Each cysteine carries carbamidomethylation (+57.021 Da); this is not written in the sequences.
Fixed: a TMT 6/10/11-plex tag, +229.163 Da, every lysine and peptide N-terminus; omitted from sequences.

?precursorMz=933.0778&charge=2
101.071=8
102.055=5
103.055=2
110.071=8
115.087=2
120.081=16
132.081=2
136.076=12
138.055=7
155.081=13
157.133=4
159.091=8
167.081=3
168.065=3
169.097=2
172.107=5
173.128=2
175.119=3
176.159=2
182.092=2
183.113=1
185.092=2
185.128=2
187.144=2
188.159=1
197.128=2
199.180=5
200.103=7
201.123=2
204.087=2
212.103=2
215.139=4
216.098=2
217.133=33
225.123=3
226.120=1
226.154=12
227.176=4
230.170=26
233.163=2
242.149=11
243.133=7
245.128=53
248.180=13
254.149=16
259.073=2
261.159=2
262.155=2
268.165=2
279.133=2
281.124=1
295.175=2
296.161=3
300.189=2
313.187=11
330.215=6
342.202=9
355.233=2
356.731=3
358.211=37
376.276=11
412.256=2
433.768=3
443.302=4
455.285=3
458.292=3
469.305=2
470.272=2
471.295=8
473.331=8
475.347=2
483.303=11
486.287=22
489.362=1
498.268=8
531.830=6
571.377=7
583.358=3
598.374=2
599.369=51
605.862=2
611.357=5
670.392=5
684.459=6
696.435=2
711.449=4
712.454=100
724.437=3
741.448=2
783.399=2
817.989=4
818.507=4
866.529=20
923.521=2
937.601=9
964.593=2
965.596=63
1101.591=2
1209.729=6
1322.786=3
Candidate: QQLIPGVPFLLQALV
Estimated confidence: very high
Modified residues: only the fixed ones | Chemical formula: C87[13C]4H150N19[15N]O21 | Bond coverage: 5 of 14 | Termini: one end was not made by the enzyme | Order not fixed by the main ion series: Q1-Q2, P5-G6, P8-V15
Peak assignments:
mz,ion
101.071,Imm-Q
120.081,Imm-F
230.170,intact tag
254.149,int. PGV
268.165,int. IPG
313.187,int. LQA
355.233,int. QLI
358.211,int. PFL
412.256,y4-H2O+
458.292,a2+
471.295,int. PFLL
486.287,b2+
498.268,int. PGVPF
571.377,a3+
599.369,b3+
611.357,int. PGVPFL
670.392,int. PFLLQA
684.459,a4+
712.454,b4+
866.529,b6+
937.601,a7+
965.596,b7+

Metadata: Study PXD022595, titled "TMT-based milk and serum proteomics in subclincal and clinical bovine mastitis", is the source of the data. The biological material was derived from Bos taurus. Naturally occurring bovine mastitis was studied by quantifying milk and serum proteome changes in healthy cows, cows with subclinical mastitis and cows with clinical mastitis. Samples from individual cows were TMT sixplex labelled together with a pooled internal standard and analysed by shotgun LC-MS/MS; these runs are the serum sets. Conditions of this sample: material: serum. Peptides were produced with trypsin as the protease. Source instrument: Q Exactive.